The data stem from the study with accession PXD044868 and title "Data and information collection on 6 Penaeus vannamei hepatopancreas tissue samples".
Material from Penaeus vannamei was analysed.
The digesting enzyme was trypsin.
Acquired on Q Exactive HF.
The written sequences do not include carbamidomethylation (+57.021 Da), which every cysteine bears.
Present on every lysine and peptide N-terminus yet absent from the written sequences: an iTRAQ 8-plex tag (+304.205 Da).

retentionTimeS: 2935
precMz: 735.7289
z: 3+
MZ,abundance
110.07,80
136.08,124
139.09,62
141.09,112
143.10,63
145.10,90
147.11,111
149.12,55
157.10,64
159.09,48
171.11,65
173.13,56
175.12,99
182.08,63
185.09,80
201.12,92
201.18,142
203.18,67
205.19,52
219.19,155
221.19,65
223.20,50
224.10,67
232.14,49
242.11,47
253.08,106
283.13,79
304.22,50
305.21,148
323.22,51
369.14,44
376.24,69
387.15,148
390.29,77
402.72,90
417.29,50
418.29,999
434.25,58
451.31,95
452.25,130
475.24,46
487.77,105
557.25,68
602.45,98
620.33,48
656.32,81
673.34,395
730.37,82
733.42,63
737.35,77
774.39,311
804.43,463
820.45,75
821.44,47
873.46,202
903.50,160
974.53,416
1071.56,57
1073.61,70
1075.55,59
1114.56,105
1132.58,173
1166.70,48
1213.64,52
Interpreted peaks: y1 +R at 175.12; y2 +G at 232.14; y4 +GW at 475.24; y6 +PT at 673.34; y7 +T at 774.39; y8 +V at 873.46; y10 +TT at 1075.55; y11 +G at 1132.58; b1 +L at 418.29; b5 at 804.43; b6 +V at 903.50; b7 +A at 974.53; b8 +V at 1073.61; y6-NH3 at 656.32; y11-H2O at 1114.56; y12-H2O at 1213.64; a1 at 390.29; VG internal at 157.10; VA internal at 171.11; TV-CO internal at 173.13; PS internal at 185.09; TV internal at 201.12; PSSD internal at 387.15; immonium W at 159.09
Putative peptide: LPSSDVAVGTTVTPTGWGR
Reliability: firm
Modified residues: only the fixed ones | Calculated monoisotopic mass: 2204.1744 Da | Mass error: -4.3 ppm | Share of listed intensity explained: 58% | Neutral mass: 2204.165 Da | Order taken from the database: P2-D5, P14-T15, G16-W17